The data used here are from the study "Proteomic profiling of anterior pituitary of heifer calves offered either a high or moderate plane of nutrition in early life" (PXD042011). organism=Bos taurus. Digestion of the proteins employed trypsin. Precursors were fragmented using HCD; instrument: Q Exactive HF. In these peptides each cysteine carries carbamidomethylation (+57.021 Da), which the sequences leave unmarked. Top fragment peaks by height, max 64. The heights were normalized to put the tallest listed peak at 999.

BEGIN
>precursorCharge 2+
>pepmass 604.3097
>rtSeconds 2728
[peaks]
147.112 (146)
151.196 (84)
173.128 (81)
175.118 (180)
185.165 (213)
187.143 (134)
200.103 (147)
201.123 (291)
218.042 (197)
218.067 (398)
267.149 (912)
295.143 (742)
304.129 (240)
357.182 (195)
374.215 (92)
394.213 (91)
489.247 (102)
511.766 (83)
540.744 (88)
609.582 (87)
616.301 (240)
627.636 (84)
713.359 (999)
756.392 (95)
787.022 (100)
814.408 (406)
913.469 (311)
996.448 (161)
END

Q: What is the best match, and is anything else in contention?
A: FFVTPPEGSAR [near certain]

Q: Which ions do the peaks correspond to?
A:
* 173.128 = int VT-CO
* 175.118 = y(1)
* 201.123 = int VT
* 267.149 = a(2)
* 295.143 = b(2)
* 357.182 = y(7) 2+
* 394.213 = b(3)
* 616.301 = y(6)
* 713.359 = y(7)
* 814.408 = y(8)
* 913.469 = y(9)

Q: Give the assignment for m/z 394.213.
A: The peak at m/z 394.213 is b(3): the first 3 residues (FFV), charge 1+.

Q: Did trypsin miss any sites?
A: No site was missed.

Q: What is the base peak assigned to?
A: Assignment for m/z 713.359: y(7), i.e. the last 7 residues (PPEGSAR), charge 1+.

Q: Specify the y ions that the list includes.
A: y1, y6, y7, y8 and y9.